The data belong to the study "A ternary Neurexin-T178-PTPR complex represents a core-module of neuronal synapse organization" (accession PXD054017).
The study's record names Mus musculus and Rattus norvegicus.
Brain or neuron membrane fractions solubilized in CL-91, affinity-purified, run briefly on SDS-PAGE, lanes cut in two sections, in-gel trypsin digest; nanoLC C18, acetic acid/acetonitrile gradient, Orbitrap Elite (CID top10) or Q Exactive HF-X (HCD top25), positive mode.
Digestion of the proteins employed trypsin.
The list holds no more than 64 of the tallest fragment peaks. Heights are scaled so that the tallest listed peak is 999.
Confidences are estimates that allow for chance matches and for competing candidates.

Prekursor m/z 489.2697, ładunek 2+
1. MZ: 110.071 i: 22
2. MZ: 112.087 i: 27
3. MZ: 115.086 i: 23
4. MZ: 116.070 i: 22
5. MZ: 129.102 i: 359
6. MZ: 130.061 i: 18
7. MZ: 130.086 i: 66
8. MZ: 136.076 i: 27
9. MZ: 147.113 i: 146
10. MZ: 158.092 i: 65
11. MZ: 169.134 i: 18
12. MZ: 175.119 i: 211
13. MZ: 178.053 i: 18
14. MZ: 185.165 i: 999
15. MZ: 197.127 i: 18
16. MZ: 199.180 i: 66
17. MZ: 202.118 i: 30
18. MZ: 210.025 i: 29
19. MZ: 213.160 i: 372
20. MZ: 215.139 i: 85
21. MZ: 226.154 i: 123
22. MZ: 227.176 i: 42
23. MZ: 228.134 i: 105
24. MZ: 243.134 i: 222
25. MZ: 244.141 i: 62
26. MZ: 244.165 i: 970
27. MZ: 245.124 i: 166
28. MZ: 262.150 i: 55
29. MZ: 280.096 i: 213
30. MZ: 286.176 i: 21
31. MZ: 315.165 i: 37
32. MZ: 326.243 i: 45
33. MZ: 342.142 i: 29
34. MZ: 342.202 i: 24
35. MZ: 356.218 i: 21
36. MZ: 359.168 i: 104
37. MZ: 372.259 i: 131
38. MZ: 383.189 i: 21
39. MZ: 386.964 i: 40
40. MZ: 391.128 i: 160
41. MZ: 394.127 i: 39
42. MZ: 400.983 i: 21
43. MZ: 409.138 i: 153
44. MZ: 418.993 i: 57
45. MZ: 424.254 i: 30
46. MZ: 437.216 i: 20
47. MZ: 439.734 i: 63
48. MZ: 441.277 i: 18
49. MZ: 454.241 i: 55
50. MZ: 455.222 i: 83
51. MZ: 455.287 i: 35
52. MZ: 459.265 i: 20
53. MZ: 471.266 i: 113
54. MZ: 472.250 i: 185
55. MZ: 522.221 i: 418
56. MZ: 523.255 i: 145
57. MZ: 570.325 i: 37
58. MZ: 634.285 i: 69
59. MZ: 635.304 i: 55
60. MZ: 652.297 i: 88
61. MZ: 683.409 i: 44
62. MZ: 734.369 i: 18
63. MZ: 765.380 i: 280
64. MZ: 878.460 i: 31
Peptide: VIIEC[Trioxidation]KPK (0.90)
Modifications: trioxidation on C5
Theoretical neutral mass: 976.5263 Da
Error: -1.5 ppm
Share of listed intensity explained: 74%
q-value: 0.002
Order not fixed by the main ion series: none
What each peak is:
1. MZ: 110.071 i: 22 assignment: unknown
2. MZ: 112.087 i: 27 assignment: unknown
3. MZ: 115.086 i: 23 assignment: unknown
4. MZ: 116.070 i: 22 assignment: unknown
5. MZ: 129.102 i: 359 assignment: y1-H2O
6. MZ: 130.061 i: 18 assignment: unknown
7. MZ: 130.086 i: 66 assignment: y1-NH3
8. MZ: 136.076 i: 27 assignment: unknown
9. MZ: 147.113 i: 146 assignment: y1
10. MZ: 158.092 i: 65 assignment: unknown
11. MZ: 169.134 i: 18 assignment: unknown
12. MZ: 175.119 i: 211 assignment: unknown
13. MZ: 178.053 i: 18 assignment: unknown
14. MZ: 185.165 i: 999 assignment: a2
15. MZ: 197.127 i: 18 assignment: unknown
16. MZ: 199.180 i: 66 assignment: internal-II-CO
17. MZ: 202.118 i: 30 assignment: unknown
18. MZ: 210.025 i: 29 assignment: unknown
19. MZ: 213.160 i: 372 assignment: b2
20. MZ: 215.139 i: 85 assignment: internal-IE-CO
21. MZ: 226.154 i: 123 assignment: y2-H2O
22. MZ: 227.176 i: 42 assignment: internal-II
23. MZ: 228.134 i: 105 assignment: unknown
24. MZ: 243.134 i: 222 assignment: internal-IE
25. MZ: 244.141 i: 62 assignment: unknown
26. MZ: 244.165 i: 970 assignment: y2
27. MZ: 245.124 i: 166 assignment: unknown
28. MZ: 262.150 i: 55 assignment: unknown
29. MZ: 280.096 i: 213 assignment: internal-C[Trioxidation]K
30. MZ: 286.176 i: 21 assignment: unknown
31. MZ: 315.165 i: 37 assignment: unknown
32. MZ: 326.243 i: 45 assignment: b3
33. MZ: 342.142 i: 29 assignment: unknown
34. MZ: 342.202 i: 24 assignment: unknown
35. MZ: 356.218 i: 21 assignment: internal-IIE
36. MZ: 359.168 i: 104 assignment: unknown
37. MZ: 372.259 i: 131 assignment: y3
38. MZ: 383.189 i: 21 assignment: y6^2
39. MZ: 386.964 i: 40 assignment: unknown
40. MZ: 391.128 i: 160 assignment: internal-EC[Trioxidation]K-H2O
41. MZ: 394.127 i: 39 assignment: internal-IEC[Trioxidation]
42. MZ: 400.983 i: 21 assignment: unknown
43. MZ: 409.138 i: 153 assignment: internal-EC[Trioxidation]K
44. MZ: 418.993 i: 57 assignment: unknown
45. MZ: 424.254 i: 30 assignment: unknown
46. MZ: 437.216 i: 20 assignment: unknown
47. MZ: 439.734 i: 63 assignment: y7^2
48. MZ: 441.277 i: 18 assignment: unknown
49. MZ: 454.241 i: 55 assignment: unknown
50. MZ: 455.222 i: 83 assignment: unknown
51. MZ: 455.287 i: 35 assignment: b4
52. MZ: 459.265 i: 20 assignment: unknown
53. MZ: 471.266 i: 113 assignment: unknown
54. MZ: 472.250 i: 185 assignment: unknown
55. MZ: 522.221 i: 418 assignment: internal-IEC[Trioxidation]K
56. MZ: 523.255 i: 145 assignment: y4
57. MZ: 570.325 i: 37 assignment: unknown
58. MZ: 634.285 i: 69 assignment: y5-H2O
59. MZ: 635.304 i: 55 assignment: unknown
60. MZ: 652.297 i: 88 assignment: y5
61. MZ: 683.409 i: 44 assignment: unknown
62. MZ: 734.369 i: 18 assignment: b6
63. MZ: 765.380 i: 280 assignment: y6
64. MZ: 878.460 i: 31 assignment: y7